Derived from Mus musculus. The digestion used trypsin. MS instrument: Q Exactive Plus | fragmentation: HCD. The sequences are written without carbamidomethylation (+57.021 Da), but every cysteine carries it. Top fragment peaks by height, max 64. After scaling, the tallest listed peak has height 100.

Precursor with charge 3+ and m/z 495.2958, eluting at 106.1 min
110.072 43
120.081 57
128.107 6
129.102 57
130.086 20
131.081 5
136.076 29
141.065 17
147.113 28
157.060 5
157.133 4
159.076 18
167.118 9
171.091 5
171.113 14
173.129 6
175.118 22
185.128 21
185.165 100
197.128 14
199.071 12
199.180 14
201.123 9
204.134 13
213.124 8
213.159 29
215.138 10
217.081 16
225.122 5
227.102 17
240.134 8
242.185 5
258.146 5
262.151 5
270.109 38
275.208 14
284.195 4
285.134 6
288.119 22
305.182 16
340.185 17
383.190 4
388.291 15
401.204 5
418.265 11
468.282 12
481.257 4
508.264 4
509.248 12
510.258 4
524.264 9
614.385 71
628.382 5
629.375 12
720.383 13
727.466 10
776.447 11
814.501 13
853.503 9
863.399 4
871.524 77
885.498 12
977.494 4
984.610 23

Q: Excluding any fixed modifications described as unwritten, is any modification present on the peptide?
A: None.

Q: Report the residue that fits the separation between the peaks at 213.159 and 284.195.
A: The distance between the peaks is 71.036, which fits the residue mass of alanine (A), 71.037.

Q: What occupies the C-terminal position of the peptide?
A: Lysine, i.e. K.

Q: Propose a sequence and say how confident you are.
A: VIASELGSLPELKK
Confidence: firm, 99%
Other candidates: none found

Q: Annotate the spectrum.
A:
m/z 185.165: a2
m/z 871.524: y8
m/z 614.385: y5
m/z 129.102: y1-H2O
m/z 270.109: internal ASE-H2O
m/z 213.159: b2
m/z 147.113: y1
m/z 984.610: y9
m/z 288.119: internal ASE
m/z 130.086: y1-NH3
m/z 340.185: internal LPE
m/z 388.291: y3
m/z 275.208: y2
m/z 814.501: y7
m/z 468.282: internal PELK
m/z 727.466: y6
m/z 853.503: y8-H2O
m/z 240.134: internal LGS-H2O
m/z 401.204: internal IASE
m/z 258.146: internal LGS
m/z 284.195: b3

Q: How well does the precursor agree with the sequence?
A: Compared with the calculated m/z (495.2959), the error amounts to -0.1 ppm.

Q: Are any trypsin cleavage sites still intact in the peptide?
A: n = 1; after K13.

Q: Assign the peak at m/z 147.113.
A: m/z 147.113 is assigned as y1, that is, the last residue (K), charge 1+.